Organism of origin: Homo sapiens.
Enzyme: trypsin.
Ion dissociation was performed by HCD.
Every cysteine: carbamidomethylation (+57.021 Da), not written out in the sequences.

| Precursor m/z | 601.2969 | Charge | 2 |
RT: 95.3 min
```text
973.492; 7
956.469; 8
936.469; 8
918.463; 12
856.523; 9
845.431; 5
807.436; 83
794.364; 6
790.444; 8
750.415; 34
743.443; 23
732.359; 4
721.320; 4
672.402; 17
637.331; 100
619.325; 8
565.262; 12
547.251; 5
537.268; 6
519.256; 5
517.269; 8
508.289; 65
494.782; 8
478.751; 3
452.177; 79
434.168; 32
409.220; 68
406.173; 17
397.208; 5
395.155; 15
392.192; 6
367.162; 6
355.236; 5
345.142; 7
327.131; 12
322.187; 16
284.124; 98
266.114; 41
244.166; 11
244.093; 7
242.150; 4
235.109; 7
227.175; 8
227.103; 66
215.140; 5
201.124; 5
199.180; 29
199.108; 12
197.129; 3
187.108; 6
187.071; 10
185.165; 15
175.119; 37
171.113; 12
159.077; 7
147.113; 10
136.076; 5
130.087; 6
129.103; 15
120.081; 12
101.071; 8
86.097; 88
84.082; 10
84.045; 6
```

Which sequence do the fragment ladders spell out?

The precursor m/z of 601.2969 at charge 2+ translates to a neutral mass of 1200.579 Da.

The y series is read from the C-terminus and starts from water plus a proton (19.018):
y1 175.119: +156.101 = R
y2 322.187: +147.068 = F
y3 409.220: +87.033 = S
y4 508.289: +99.069 = V
y5 637.331: +129.042 = E
y6 750.415: +113.084 = L/I
y7 807.436: +57.021 = G
How far from the last y ion to MH+? 394.15 = a stretch of undetermined residues

b series, reading in from the N-terminus, initial value a proton (1.007):
b? 266.114: +265.107 = a gap, perhaps H + Q
b? 395.155: +129.041 = E
b? 452.177: +57.022 = G
b? 565.262: +113.085 = L/I

Result: {265.107}EGLEVSFR, incomplete where a mass is shown. Read L as L or I.

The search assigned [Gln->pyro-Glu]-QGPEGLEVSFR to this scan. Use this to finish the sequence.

- [Gln->pyro-Glu]-QGP: calculated 265.106, observed 265.107
Peptide mass: 1200.578 Da (calculated).

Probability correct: 0.99
Annotation: y(5) at 637.33, internal-GPE at 284.12, imm(L/I) at 86.10, y(7) at 807.44, b(5) at 452.18, y(3) at 409.22, internal-PE at 227.10, y(4) at 508.29, b(3) at 266.11, y(1) at 175.12, y(6) at 750.42, b(5)-18 at 434.17, y(2) at 322.19, b(4) at 395.16, y(8)-18 at 918.46, b(6) at 565.26, internal-GL at 171.11, imm(F) at 120.08, internal-PE-28 at 199.11, internal-EG at 187.07, y(5)-18 at 619.33, imm(Q) at 101.07, y(9)^2+ at 517.27, internal-EG-28 at 159.08, internal-SF at 235.11, a(1) at 84.05, y(3)-17 at 392.19, y(10)-17^2+ at 537.27, a(4) at 367.16, internal-VS at 187.11, internal-PEGL at 397.21, b(6)-18 at 547.25